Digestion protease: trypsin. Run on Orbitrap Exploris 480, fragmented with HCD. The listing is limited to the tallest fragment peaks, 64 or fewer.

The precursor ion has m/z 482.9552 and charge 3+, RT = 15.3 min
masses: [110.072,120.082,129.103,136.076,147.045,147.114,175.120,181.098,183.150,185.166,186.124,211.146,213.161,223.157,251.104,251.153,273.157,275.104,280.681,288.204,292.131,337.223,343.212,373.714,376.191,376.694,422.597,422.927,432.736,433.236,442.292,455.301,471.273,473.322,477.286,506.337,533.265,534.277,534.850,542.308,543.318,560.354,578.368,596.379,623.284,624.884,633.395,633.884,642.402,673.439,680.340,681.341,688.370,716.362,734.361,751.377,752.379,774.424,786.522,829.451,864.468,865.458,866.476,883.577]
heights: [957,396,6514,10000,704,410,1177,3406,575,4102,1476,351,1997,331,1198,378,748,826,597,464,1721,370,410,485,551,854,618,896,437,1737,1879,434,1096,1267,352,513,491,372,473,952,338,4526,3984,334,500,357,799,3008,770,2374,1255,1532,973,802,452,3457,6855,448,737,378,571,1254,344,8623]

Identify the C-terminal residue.
Arginine (R)

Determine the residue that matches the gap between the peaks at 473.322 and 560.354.
The residue mass of serine (S) is 87.032, which matches the gap of 87.032.

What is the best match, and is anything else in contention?
1) YQSGKPIISGLKR	confident, 99%

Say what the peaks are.
175.120 y1
473.322 y4
560.354 y5
280.681 y5²⁺
673.439 y6
337.223 y6²⁺
786.522 y7
883.577 y8
442.292 y8²⁺
506.337 y9²⁺
534.850 y10²⁺
578.368 y11²⁺
642.402 y12²⁺
292.131 b2
774.424 b7
633.395 y12-H2O²⁺
633.884 y12-NH3²⁺
275.104 b2-NH3
183.150 PI-CO internal
186.124 GK internal
211.146 PI internal
273.157 SGK internal
136.076 Imm-Y

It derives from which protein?
Small ribosomal subunit protein uS8 (rpsH, A0A4P6I3H3, Solidesulfovibrio carbinolicus), residues 62 to 74.

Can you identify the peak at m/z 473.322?
The ion y4 gives the peak at m/z 473.322; it corresponds to the last 4 residues (GLKR), charge 1+.